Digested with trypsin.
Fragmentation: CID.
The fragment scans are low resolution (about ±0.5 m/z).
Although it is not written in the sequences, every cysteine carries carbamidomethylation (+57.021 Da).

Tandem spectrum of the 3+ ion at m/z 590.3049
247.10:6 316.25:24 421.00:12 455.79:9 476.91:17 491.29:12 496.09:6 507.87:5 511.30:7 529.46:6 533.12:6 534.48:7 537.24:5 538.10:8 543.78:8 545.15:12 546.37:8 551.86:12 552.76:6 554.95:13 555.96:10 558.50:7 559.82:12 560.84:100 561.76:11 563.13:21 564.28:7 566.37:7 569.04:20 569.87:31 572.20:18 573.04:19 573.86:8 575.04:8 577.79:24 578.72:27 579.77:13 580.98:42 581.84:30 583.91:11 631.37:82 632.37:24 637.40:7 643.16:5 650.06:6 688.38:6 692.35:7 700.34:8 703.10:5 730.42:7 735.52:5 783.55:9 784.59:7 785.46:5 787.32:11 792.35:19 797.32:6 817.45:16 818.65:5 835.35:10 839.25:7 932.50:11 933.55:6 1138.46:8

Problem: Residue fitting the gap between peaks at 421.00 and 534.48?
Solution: The peaks are 113.48 apart, matching leucine or isoleucine (L/I) with residue mass 113.08.

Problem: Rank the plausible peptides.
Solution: SNYMSAGQISVPIVFR
Probability correct: 99%
Not ruled out: -

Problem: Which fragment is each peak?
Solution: [(316.25, "y5++"), (421.00, "y3"), (476.91, "b9++"), (496.09, "b4"), (511.30, "b10-H2O++"), (534.48, "y4"), (558.50, "y10++"), (560.84, "b11-H2O++"), (569.87, "b11++"), (631.37, "y5"), (632.37, "y5 M+1"), (637.40, "y12++"), (703.10, "y13++"), (730.42, "y6"), (817.45, "y7"), (818.65, "y7 M+1"), (839.25, "b8"), (1138.46, "b11")]

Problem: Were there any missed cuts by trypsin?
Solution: No missed cleavages.

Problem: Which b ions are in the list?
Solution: b4, b8, b9 and b11.

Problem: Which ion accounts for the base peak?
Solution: The ion at m/z 560.84 is b11-H2O++, corresponding to the first 11 residues (SNYMSAGQISV), charge 2+ after loss of water.

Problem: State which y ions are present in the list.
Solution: y3, y4, y5, y6, y7, y10, y12 and y13.